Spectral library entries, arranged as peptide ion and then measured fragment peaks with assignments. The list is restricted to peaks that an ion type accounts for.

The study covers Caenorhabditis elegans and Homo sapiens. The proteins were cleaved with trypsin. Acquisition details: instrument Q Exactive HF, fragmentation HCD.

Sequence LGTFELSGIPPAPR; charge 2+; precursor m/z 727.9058
1183.6395 [5] [b12]
1036.5834 [17] [y10]
907.5385 [25] [y9]
794.4550 [43] [y8]
707.4219 [24] [y7]
650.3988 [5] [y6]
537.3148 [100] [y5]
530.2604 [8] [b5-H2O]
520.2877 [14] [y5-NH3]
440.2664 [7] [y4]
435.1905 [6] [internal-GTFE]
390.2060 [7] [internal-FEL]
378.1679 [5] [internal-TFE]
277.1187 [15] [internal-FE]
266.1511 [6] [internal-PPA]
258.1433 [7] [internal-LSG]
254.1489 [10] [b3-H2O]
249.1236 [10] [internal-TF]
244.1662 [5] [a3]
243.1330 [10] [internal-EL]
221.1280 [9] [internal-TF-CO]
215.1392 [13] [internal-EL-CO]
201.1234 [15] [internal-LS]
183.1132 [5] [internal-LS-H2O]
175.1194 [15] [y1]
173.1286 [16] [internal-LS-CO]
171.1129 [11] [b2]
169.0976 [5] [internal-PA]
159.0767 [6] [internal-GT]
143.1180 [5] [a2]
120.0811 [48] [immonium F]
102.0555 [9] [immonium E]
How sure: confident, 99%

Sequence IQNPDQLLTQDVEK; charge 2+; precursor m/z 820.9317
1399.7079 [17] [y12]
1285.6631 [44] [y11]
1188.6082 [9] [y10]
1073.5874 [12] [y9]
1056.5583 [9] [y9-NH3]
945.5289 [18] [y8]
832.4425 [29] [y7]
719.3586 [38] [y6]
643.3383 [11] [y11++]
618.3134 [12] [y5]
567.3160 [9] [internal-PDQLL]
551.2443 [8] [b5-NH3]
490.2531 [13] [y4]
454.2328 [12] [internal-PDQL]
375.2242 [10] [y3]
356.1928 [24] [b3]
345.1403 [9] [internal-TQD]
341.1458 [26] [internal-PDQ]
339.1660 [10] [b3-NH3]
327.1306 [7] [internal-NPD]
276.1557 [13] [y2]
258.1445 [10] [y2-H2O]
244.0918 [9] [internal-DQ]
243.1097 [27] [internal-QN]
242.1499 [100] [b2]
230.1140 [8] [internal-TQ]
225.1232 [30] [b2-NH3]
216.0984 [6] [internal-DQ-CO]
215.1385 [12] [internal-LT]
215.1024 [6] [internal-DV]
214.1550 [8] [a2]
213.0872 [10] [internal-PD]
212.1027 [10] [internal-NP]
187.1443 [18] [internal-LT-CO]
187.1075 [5] [internal-DV-CO]
147.1129 [21] [y1]
130.0865 [10] [y1-NH3]
129.1024 [18] [y1-H2O]
How sure: confident, 99%